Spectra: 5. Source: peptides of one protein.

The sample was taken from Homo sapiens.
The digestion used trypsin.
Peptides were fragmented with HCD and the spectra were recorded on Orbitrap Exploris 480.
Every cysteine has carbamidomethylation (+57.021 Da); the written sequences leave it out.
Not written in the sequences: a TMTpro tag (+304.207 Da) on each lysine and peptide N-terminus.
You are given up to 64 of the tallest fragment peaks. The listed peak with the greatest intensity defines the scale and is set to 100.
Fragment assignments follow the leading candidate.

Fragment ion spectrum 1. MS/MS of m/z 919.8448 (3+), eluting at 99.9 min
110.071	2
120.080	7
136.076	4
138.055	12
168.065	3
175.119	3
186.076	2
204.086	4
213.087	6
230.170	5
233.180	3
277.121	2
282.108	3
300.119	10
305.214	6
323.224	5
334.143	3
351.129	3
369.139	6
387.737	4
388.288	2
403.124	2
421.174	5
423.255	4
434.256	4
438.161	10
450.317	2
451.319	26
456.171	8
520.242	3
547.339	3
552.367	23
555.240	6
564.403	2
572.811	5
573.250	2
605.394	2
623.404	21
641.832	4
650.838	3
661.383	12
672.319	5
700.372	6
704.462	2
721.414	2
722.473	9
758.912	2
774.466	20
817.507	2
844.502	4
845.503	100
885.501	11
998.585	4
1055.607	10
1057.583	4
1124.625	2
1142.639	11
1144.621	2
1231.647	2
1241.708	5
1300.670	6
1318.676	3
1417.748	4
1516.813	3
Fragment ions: [(451.32, "y1"), (552.37, "y2"), (623.40, "y3"), (722.47, "y4"), (885.50, "y5"), (998.59, "y6"), (1055.61, "y7"), (1142.64, "y8"), (1241.71, "y9"), (434.26, "b1"), (547.34, "b2"), (661.38, "b3"), (774.47, "b4"), (845.50, "b5"), (1057.58, "b7"), (1144.62, "b8"), (1231.65, "b9"), (1318.68, "b10"), (1417.75, "b11"), (1516.81, "b12"), (605.39, "y3-H2O"), (704.46, "y4-H2O"), (1124.63, "y8-H2O"), (1300.67, "b10-H2O"), (817.51, "a5"), (213.09, "int(PD)"), (277.12, "int(LM[Dioxidation])"), (282.11, "int(PDS-H2O)"), (300.12, "int(PDS)"), (334.14, "int(GLM[Dioxidation])"), (421.17, "int(SGLM[Dioxidation])"), (573.25, "int(PDSSSV)"), (305.21, "intact tag")]
Matches: {"EINLAPDSSSVVVSGLM[Dioxidation]VATK": "90%"}

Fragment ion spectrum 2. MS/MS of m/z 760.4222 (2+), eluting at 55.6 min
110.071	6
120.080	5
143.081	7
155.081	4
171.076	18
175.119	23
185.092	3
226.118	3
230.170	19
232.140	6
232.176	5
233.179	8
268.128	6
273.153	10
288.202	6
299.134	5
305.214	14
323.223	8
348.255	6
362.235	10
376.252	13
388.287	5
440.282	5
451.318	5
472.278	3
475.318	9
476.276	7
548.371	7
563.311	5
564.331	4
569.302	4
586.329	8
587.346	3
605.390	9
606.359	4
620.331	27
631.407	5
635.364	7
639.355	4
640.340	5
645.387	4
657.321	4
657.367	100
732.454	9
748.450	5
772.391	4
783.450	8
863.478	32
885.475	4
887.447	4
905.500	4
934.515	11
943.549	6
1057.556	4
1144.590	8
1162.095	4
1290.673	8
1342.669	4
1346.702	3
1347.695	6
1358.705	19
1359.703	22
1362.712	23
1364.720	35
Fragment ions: [(175.12, "y1"), (288.20, "y2"), (586.33, "y5"), (657.37, "y6"), (772.39, "y7"), (885.48, "y8"), (1057.56, "y10"), (1144.59, "y11"), (376.25, "b1"), (564.33, "b3"), (635.36, "b4"), (748.45, "b5"), (863.48, "b6"), (934.52, "b7"), (569.30, "y5-NH3"), (639.36, "y6-H2O"), (640.34, "y6-NH3"), (348.26, "a1"), (299.13, "int(PSN)"), (305.21, "intact tag")]
Matches: {"ASTAIDAPSNLR": "99%"}

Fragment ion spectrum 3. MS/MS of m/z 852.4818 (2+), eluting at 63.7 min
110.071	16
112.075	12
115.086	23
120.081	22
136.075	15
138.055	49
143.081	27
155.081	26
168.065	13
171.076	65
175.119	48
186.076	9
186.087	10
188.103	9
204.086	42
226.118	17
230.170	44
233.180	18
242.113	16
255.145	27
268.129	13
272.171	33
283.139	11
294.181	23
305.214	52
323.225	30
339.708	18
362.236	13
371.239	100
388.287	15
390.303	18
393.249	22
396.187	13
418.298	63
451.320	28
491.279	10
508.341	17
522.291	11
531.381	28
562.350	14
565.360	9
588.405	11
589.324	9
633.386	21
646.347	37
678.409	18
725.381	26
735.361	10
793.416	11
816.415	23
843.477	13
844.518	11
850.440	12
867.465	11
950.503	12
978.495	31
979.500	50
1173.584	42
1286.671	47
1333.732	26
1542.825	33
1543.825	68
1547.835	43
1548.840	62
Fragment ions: [(175.12, "y1"), (272.17, "y2"), (371.24, "y3"), (1173.58, "y11"), (1286.67, "y12"), (418.30, "b1"), (531.38, "b2"), (588.41, "b3"), (844.52, "b5"), (1333.73, "b10"), (255.15, "y2-NH3"), (390.30, "a1"), (843.48, "p-H2O 2+"), (305.21, "intact tag")]
Matches: {"LIGQQSTVSDVPR": "99%"}

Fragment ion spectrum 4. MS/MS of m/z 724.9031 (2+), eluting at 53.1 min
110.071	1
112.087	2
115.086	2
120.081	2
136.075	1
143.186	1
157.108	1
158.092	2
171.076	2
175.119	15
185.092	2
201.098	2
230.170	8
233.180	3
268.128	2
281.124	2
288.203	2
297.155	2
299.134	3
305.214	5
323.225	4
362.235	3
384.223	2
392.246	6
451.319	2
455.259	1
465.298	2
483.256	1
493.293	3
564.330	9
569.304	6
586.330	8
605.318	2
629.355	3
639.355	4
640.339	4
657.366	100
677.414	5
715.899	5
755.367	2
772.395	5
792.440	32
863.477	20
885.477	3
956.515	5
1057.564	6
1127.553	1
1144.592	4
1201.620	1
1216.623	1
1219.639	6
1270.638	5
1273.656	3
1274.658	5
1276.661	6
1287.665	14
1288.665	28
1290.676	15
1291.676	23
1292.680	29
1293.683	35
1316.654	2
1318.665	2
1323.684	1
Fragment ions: [(175.12, "y1"), (288.20, "y2"), (586.33, "y5"), (657.37, "y6"), (772.40, "y7"), (885.48, "y8"), (956.52, "y9"), (1057.56, "y10"), (392.25, "b1"), (493.29, "b2"), (564.33, "b3"), (677.41, "b4"), (792.44, "b5"), (863.48, "b6"), (157.11, "y1-H2O"), (158.09, "y1-NH3"), (569.30, "y5-NH3"), (639.36, "y6-H2O"), (640.34, "y6-NH3"), (755.37, "y7-NH3"), (465.30, "a2"), (715.90, "p-H2O 2+"), (185.09, "int(PS)"), (281.12, "int(PSN-H2O)"), (299.13, "int(PSN)"), (112.09, "R-NH3 immonium"), (305.21, "intact tag")]
Matches: {"STAIDAPSNLR": "99%"}

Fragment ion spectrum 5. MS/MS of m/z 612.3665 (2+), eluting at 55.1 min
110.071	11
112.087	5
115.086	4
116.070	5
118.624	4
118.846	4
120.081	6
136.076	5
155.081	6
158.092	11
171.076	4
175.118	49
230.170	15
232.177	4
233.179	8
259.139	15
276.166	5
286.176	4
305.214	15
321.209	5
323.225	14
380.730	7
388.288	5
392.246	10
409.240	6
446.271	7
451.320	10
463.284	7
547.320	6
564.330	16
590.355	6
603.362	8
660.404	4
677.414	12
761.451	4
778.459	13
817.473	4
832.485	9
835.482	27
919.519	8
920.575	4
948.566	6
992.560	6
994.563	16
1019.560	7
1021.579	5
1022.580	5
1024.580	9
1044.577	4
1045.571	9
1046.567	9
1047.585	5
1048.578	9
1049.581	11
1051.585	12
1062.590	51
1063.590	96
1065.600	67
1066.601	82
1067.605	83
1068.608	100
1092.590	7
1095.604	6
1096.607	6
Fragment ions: [(175.12, "y1"), (276.17, "y2"), (446.27, "y4"), (547.32, "y5"), (660.40, "y6"), (761.45, "y7"), (832.49, "y8"), (392.25, "b1"), (463.28, "b2"), (564.33, "b3"), (677.41, "b4"), (778.46, "b5"), (835.48, "b6"), (948.57, "b7"), (158.09, "y1-NH3"), (259.14, "y2-NH3"), (817.47, "b6-H2O"), (920.58, "a7"), (603.36, "p-H2O 2+"), (286.18, "int(ATL)"), (112.09, "R-NH3 immonium"), (305.21, "intact tag")]
Matches: {"SATLTGLTR": "99%"}

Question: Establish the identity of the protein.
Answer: Fibronectin (FN1, P02751).